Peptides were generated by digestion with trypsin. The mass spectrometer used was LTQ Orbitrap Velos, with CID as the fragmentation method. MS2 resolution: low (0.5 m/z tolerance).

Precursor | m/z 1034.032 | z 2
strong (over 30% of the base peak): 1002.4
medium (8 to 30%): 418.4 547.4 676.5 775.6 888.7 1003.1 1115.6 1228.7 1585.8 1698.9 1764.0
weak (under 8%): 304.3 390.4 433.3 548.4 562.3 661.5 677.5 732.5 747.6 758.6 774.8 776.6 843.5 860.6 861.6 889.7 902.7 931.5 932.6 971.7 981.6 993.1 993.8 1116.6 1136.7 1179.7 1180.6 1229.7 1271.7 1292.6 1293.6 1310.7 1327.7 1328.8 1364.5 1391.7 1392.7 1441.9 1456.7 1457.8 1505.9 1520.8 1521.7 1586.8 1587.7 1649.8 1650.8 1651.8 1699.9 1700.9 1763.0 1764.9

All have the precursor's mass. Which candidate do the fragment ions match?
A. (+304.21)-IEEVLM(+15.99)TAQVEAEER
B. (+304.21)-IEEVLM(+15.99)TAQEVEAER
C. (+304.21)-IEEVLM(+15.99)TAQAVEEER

Pick C, (+304.21)-IEEVLM(+15.99)TAQAVEEER.

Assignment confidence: 99%
Peak assignments: y2 at 304.3, a1 at 390.4, b1 at 418.4, y3 at 433.3, b2 at 547.4, b2 isotope at 548.4, y4 at 562.3, y5 at 661.5, b3 at 676.5, b3 isotope at 677.5, y6 at 732.5, a4 at 747.6, b4 at 775.6, b4 isotope at 776.6, y7-NH3 at 843.5, b5 at 888.7, b5 isotope at 889.7, y8 at 931.5, y8 isotope at 932.6, b7 at 1136.7, y11 at 1292.6, y11 isotope at 1293.6, y12 at 1391.7, y12 isotope at 1392.7, b11 at 1505.9, y13 at 1520.8, y13 isotope at 1521.7, y14 at 1649.8, y14 isotope at 1650.8, b13 at 1764.0, b13 isotope at 1764.9